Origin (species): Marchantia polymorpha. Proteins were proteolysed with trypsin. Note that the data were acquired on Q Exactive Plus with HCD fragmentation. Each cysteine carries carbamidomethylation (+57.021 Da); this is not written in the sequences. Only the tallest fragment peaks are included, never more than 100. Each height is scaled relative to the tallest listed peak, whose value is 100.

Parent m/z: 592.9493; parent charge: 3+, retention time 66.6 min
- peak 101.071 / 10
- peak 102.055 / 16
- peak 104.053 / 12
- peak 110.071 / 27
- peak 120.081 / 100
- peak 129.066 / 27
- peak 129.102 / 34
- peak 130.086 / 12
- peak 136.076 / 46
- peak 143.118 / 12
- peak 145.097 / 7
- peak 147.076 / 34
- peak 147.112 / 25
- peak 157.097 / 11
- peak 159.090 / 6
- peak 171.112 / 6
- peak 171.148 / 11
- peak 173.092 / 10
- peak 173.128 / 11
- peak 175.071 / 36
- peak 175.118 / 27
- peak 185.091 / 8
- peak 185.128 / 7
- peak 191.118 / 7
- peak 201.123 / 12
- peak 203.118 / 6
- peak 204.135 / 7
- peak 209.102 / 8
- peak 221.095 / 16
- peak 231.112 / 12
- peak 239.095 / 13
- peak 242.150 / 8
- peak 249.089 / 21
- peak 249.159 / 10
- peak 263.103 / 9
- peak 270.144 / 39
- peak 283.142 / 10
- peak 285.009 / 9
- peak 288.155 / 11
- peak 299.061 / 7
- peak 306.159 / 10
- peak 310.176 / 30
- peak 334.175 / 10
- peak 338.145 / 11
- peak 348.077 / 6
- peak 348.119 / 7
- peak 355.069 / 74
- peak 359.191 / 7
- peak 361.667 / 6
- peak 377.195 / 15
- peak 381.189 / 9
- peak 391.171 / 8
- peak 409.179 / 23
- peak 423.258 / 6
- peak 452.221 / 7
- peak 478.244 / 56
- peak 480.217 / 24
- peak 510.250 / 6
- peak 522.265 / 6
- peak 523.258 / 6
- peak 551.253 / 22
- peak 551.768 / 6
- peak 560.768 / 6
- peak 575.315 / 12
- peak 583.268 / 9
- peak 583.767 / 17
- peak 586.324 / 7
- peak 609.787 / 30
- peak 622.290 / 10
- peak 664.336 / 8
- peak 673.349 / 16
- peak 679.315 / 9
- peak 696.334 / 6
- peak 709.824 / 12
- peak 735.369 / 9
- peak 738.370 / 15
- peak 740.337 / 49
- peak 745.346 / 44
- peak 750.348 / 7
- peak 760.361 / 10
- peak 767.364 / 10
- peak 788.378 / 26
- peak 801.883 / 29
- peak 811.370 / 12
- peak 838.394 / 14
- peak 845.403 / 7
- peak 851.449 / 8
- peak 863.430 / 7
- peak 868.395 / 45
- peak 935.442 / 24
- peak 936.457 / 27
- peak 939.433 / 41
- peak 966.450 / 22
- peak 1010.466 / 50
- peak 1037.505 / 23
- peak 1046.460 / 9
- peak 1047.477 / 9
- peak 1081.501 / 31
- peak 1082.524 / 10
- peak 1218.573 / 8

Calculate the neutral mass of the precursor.
1775.826 Da. Working: subtract the proton mass 1.00728 from the m/z, then multiply by 3.

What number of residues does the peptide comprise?
It contains 18 residues.

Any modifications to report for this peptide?
None.

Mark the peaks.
{"AG-CO internal": 101.07, "imm. E": 102.06, "imm. M": 104.05, "imm. H": 110.07, "imm. F": 120.08, "AG internal": 129.07, "TA-CO internal": 145.10, "a2": 147.08, "TA internal": 173.09, "SL-CO internal": 173.13, "b2": 175.07, "y1": 175.12, "LA internal": 185.13, "SL internal": 201.12, "HA internal": 209.10, "y4-NH3^2+": 231.11, "FD internal": 263.10, "b3-H2O": 270.14, "b3": 288.16, "y2": 306.16, "AEH internal": 338.15, "b4": 359.19, "y6-H2O^2+": 361.67, "y3": 377.20, "AAEH internal": 409.18, "y4": 478.24, "b12-H2O^2+": 510.25, "y12^2+": 609.79, "b7": 696.33, "y14^2+": 709.82, "y6": 740.34, "y15^2+": 745.35, "b8": 767.36, "y16^2+": 801.88, "y7": 811.37, "b9": 838.39, "y17^2+": 845.40, "y8": 868.40, "y9": 939.43, "b11": 966.45, "y10": 1010.47, "b12": 1037.51, "y11": 1081.50, "y12": 1218.57}

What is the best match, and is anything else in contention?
{"SSLAAEHAAAGAFDTAMR": "99%"}
Likely also present: M[Oxidation]TFDSYLYK (2+), giving y1 147.11, b2 249.09, y2 310.18, y3 423.26, y4 586.32, y5 673.35, y6 788.38, y7 935.44